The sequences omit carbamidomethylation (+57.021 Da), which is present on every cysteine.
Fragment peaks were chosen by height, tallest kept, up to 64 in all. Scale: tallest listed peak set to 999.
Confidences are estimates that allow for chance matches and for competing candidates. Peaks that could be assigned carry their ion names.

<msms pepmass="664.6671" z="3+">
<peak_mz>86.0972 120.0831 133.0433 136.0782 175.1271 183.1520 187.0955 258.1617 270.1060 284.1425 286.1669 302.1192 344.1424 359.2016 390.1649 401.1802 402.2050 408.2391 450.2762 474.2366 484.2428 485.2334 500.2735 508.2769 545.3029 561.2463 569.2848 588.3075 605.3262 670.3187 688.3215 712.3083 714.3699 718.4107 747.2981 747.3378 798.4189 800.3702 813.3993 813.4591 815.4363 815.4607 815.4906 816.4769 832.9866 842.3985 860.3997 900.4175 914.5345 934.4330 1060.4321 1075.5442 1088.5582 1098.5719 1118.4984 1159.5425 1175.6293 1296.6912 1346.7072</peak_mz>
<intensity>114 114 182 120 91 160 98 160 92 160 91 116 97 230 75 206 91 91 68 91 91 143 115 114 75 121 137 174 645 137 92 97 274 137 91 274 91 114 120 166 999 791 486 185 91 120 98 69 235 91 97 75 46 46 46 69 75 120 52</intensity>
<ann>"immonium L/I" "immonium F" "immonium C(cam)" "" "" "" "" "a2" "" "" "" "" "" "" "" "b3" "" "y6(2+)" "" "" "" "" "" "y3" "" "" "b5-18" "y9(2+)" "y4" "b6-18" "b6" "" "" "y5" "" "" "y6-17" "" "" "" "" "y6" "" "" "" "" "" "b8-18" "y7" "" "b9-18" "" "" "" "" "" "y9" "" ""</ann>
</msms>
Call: VWDVSTETCVPLPWFR
Confidence: very likely
Lower-ranked matches: n/a
Modified residues: only the fixed ones
Elemental formula: C93H134N22O25S
Cleavages seen: 8 of 15
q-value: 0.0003
Organism: Homo sapiens
Precursor neutral mass: 1990.979 Da
Order taken from the database: V1-D3, V4-T6, T8-C9, W14-R16

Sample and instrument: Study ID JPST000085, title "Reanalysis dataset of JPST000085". The sample under study is from Homo sapiens. Conditions of this sample: strain: 585A1 induced pluripotent stem cell line; material: cells. The peptides come from proteins digested with trypsin. Spectrometer: TripleTOF 5600.